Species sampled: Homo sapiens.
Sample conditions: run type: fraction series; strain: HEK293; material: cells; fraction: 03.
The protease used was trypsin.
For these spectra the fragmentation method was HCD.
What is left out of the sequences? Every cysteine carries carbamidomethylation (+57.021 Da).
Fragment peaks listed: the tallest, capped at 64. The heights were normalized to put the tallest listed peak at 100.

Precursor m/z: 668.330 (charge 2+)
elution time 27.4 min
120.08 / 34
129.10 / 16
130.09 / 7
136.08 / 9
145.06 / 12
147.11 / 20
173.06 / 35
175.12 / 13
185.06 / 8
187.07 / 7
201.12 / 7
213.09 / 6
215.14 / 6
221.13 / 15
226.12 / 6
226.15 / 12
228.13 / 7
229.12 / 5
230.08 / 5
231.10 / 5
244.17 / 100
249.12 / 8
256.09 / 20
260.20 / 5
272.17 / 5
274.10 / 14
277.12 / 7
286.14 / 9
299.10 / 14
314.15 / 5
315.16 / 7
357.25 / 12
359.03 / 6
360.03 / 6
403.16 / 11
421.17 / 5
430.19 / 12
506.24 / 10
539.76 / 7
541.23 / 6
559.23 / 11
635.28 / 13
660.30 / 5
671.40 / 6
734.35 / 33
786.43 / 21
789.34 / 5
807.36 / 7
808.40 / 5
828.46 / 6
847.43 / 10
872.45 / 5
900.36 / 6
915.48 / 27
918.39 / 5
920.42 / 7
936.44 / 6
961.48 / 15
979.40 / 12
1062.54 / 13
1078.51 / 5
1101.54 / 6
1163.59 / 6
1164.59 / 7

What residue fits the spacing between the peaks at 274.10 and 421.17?
The separation is 147.07, consistent with phenylalanine (F) at residue mass 147.07.

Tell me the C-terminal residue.
Lysine, written K.

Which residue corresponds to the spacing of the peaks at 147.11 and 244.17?
The gap comes to 97.06. The residue that fits is proline (P), residue mass 97.05.

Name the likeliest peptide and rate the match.
[+43.0058]-ETFEDSNLIPK, 90%

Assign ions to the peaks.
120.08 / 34 [imm. F]
129.10 / 16 [y1-H2O]
130.09 / 7 [y1-NH3]
136.08 / 9 [none]
145.06 / 12 [a1]
147.11 / 20 [y1]
173.06 / 35 [b1]
175.12 / 13 [none]
185.06 / 8 [none]
187.07 / 7 [none]
201.12 / 7 [none]
213.09 / 6 [none]
215.14 / 6 [none]
221.13 / 15 [internal TF-CO]
226.12 / 6 [none]
226.15 / 12 [y2-H2O]
228.13 / 7 [internal NL]
229.12 / 5 [none]
230.08 / 5 [none]
231.10 / 5 [none]
244.17 / 100 [y2]
249.12 / 8 [internal TF]
256.09 / 20 [b2-H2O]
260.20 / 5 [none]
272.17 / 5 [none]
274.10 / 14 [b2]
277.12 / 7 [internal FE]
286.14 / 9 [none]
299.10 / 14 [none]
314.15 / 5 [none]
315.16 / 7 [internal SNL]
357.25 / 12 [y3]
359.03 / 6 [none]
360.03 / 6 [none]
403.16 / 11 [b3-H2O]
421.17 / 5 [b3]
430.19 / 12 [internal DSNL]
506.24 / 10 [none]
539.76 / 7 [none]
541.23 / 6 [none]
559.23 / 11 [none]
635.28 / 13 [none]
660.30 / 5 [none]
671.40 / 6 [y6]
734.35 / 33 [none]
786.43 / 21 [y7]
789.34 / 5 [none]
807.36 / 7 [none]
808.40 / 5 [none]
828.46 / 6 [none]
847.43 / 10 [none]
872.45 / 5 [none]
900.36 / 6 [none]
915.48 / 27 [y8]
918.39 / 5 [none]
920.42 / 7 [none]
936.44 / 6 [none]
961.48 / 15 [none]
979.40 / 12 [b8]
1062.54 / 13 [y9]
1078.51 / 5 [none]
1101.54 / 6 [none]
1163.59 / 6 [y10]
1164.59 / 7 [y10 isotope]